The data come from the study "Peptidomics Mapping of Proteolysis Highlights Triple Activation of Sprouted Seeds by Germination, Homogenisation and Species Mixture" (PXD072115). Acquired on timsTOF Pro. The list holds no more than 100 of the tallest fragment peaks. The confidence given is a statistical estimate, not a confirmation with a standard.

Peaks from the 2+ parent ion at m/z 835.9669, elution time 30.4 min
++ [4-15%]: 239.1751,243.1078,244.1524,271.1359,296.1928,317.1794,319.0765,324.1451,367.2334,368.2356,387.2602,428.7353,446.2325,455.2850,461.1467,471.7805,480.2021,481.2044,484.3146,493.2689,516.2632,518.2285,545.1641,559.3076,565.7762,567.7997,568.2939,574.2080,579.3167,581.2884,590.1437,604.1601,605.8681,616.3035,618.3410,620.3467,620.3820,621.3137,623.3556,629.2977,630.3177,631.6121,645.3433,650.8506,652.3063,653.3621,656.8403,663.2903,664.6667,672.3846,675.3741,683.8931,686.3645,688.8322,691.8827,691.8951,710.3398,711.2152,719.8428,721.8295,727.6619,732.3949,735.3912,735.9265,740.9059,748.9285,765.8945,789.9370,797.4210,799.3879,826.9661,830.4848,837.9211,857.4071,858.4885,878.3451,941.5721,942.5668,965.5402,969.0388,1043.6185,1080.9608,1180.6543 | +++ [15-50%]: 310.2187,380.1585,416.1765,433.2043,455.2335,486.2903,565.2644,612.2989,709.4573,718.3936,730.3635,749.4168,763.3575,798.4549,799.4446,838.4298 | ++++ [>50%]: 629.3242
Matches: {"IAVSLTDKLTPVSGNVG": "99%"}
PTMs: none | Molecular formula: C73H127N19O25 | Calculated mass: 1669.9251 Da | Mass error: -3.5 ppm | Explained intensity: 23% | Backbone bonds with an ion: 8 of 16 | Protein match: LIM domain-containing protein A-like isoform X1 (LOC101511316, A0A1S2Z626) | Position in protein: 761-777 | Organism: Cicer arietinum | Precursor neutral mass: 1669.919 Da | Specificity: one end was not made by the enzyme | Residues whose order the peaks leave open: I1-S4, T6-L9, P11-V12, S13-G14
Assignments:
433.2043	y5
629.3242	y7
730.3635	y8
650.8506	y13 2+
484.3146	b5
941.5721	b9
691.8951	b14 2+
748.9285	b15 2+
798.4549	b16 2+
416.1765	y5-NH3
612.2989	y7-NH3
735.3912	y15-NH3 2+
789.9370	b16-NH3 2+
826.9661	precursor-H2O 2+